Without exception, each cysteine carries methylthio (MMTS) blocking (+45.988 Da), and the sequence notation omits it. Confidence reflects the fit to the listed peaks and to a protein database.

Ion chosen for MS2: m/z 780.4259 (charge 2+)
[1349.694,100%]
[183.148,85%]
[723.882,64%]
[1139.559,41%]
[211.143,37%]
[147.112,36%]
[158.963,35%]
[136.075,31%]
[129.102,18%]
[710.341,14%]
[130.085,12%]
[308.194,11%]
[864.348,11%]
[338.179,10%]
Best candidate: LPPLSTQISNQYAK, probability 90%
Modifications: none
Share of listed intensity explained: 89%
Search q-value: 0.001
Source protein: Uncharacterized protein YOL036W (YOL036W, Q08206)
Protein positions: 363-376
Species: Saccharomyces cerevisiae
Observed mass: 1558.837 Da
Residues whose order the peaks leave open: S5-I8, S9-A13
Assigned peaks:
[1349.694,100%] (y(12))
[183.148,85%] (a(2))
[723.882,64%] (y(13)^2)
[1139.559,41%] (y(10))
[211.143,37%] (b(2))
[147.112,36%] (y(1))
[158.963,35%] (n/a)
[136.075,31%] (immonium Y)
[129.102,18%] (y(1)-H2O)
[710.341,14%] (y(6))
[130.085,12%] (y(1)-NH3)
[308.194,11%] (b(3))
[864.348,11%] (n/a)
[338.179,10%] (n/a)

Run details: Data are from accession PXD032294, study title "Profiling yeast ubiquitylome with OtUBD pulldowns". The sample originates from Saccharomyces cerevisiae. Protein digestion was performed with trypsin. Spectrometer: Q Exactive.